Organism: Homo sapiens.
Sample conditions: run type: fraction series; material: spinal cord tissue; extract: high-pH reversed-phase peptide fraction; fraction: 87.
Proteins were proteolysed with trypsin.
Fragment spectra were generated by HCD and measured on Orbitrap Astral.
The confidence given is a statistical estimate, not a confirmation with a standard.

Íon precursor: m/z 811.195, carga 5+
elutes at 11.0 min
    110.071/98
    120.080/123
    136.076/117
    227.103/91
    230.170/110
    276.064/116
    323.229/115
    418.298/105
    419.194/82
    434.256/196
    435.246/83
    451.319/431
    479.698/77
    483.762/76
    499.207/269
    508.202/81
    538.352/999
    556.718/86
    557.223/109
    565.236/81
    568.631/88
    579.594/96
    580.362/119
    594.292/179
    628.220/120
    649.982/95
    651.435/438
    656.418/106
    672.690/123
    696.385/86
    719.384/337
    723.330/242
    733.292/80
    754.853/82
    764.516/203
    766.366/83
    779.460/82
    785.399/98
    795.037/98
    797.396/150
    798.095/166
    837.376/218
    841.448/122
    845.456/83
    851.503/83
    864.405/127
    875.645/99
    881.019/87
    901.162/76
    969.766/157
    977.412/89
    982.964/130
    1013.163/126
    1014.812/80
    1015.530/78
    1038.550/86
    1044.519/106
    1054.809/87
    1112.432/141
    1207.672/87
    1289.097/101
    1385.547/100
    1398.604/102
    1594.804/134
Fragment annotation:
- y1, 451.319
- y2, 538.352
- y3, 651.435
- y4, 764.516
- b1, 434.256
- b2, 594.292
- b3, 723.330
- b4, 837.376
- b6, 1112.432
- b8, 1385.547
- y19-H2O^2, 1038.550
- b23-NH3^2, 1398.604
- internal M(+15.99)GTL, 419.194
- immonium H, 110.071
- immonium F, 120.080
Proposed peptides:
1) (+304.21)-EC(+57.02)ENC(+57.02)DC(+57.02)LQGFQLTHSLGGGTGSGM(+15.99)GTLLISK(+304.21), probability 90%
Formula: C156[13C]14H277N43[15N]4O58S4
Theoretical neutral mass: 4050.9405 Da
Backbone bonds with an ion: 10 of 31
Protein's organism: Homo sapiens
Residues the ladder does not order: C5-D6, C7-L8, Q9-L28